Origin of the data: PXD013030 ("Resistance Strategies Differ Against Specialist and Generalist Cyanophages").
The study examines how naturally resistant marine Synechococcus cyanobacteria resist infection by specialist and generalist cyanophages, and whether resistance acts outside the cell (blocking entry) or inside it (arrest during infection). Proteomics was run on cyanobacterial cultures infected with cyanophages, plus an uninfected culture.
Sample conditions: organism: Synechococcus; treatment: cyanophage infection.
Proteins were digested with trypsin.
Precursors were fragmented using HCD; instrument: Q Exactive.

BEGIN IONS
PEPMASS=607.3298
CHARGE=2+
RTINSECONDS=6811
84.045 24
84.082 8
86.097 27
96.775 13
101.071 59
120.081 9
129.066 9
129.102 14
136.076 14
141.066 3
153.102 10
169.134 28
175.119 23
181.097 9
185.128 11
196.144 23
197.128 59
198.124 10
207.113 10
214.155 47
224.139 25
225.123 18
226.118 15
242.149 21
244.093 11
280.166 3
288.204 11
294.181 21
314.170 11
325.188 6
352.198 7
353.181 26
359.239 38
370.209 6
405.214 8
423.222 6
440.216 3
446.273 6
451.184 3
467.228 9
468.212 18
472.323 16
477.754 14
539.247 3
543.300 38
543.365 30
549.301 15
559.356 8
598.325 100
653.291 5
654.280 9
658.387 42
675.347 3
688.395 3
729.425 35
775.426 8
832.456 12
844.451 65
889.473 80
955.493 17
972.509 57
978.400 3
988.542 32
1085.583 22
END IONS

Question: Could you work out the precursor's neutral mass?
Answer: Taking the proton mass 1.00728 off the m/z and then multiplying by 2 gives 1212.645 Da.

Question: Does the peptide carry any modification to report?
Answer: No reportable modification.

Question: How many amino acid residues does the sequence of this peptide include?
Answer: A total of 11 residues.

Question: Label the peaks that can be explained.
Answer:
175.119 → y1
288.204 → y2
359.239 → y3
472.323 → y4
543.365 → y5
658.387 → y6
729.425 → y7
844.451 → y8
972.509 → y9
543.300 → y10²⁺
242.149 → b2
370.209 → b3
477.754 → y9-H2O²⁺
224.139 → b2-H2O
225.123 → b2-NH3
352.198 → b3-H2O
353.181 → b3-NH3
467.228 → b4-H2O
468.212 → b4-NH3
539.247 → b5-NH3
653.291 → b6-H2O
101.071 → a1
214.155 → a2
598.325 → precursor-H2O²⁺
185.128 → int(AI)
244.093 → int(QD)
84.045 → immonium Q-NH3
86.097 → immonium L/I

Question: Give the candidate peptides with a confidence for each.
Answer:
1. QLQDADAIALR (99%)

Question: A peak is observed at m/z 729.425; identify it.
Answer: The peak at m/z 729.425 belongs to y7, i.e. the last 7 residues (ADAIALR), charge 1+.

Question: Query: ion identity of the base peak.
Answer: mz=598.325; ion=precursor-H2O²⁺; description=the whole peptide after loss of water